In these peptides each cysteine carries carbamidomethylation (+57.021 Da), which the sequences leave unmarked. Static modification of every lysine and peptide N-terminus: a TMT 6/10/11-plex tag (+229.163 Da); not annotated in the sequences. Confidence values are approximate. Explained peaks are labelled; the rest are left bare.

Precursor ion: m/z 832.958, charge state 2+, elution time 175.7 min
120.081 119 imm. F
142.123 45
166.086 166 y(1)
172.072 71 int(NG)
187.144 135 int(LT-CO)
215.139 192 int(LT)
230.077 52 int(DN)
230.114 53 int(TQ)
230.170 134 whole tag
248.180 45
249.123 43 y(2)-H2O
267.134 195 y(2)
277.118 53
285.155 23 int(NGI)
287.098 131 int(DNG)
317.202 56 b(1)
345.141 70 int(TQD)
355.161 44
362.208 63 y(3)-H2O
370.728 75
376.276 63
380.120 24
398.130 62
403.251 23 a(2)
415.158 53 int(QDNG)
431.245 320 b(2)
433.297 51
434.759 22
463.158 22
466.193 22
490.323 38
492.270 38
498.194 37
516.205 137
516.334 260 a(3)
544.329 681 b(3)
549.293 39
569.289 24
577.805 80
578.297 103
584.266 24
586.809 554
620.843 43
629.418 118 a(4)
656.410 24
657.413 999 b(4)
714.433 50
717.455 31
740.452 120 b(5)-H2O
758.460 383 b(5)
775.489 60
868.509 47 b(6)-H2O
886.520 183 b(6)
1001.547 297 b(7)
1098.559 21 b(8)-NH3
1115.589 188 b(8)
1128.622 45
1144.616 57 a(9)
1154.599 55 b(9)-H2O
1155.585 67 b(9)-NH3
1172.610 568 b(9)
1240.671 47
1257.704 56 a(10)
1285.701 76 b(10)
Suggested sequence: SNLLTQDNGILTF (prob. 99%)
PTMs: only the fixed ones | Backbone bonds with an ion: 12 of 12 | Peptide ends: one end was not made by the enzyme | Order not shown by the fragments: none

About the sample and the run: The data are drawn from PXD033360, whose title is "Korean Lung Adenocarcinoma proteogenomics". Taxon: Homo sapiens. Experimental condition: material: lung tissue; clinical group: never-smoker lung adenocarcinoma without EGFR or ALK alteration; extract: tryptic peptides, high-pH reversed-phase fraction, global proteome; fraction: 3. For digestion, trypsin was used. Fragment spectra were generated by HCD and measured on Q Exactive.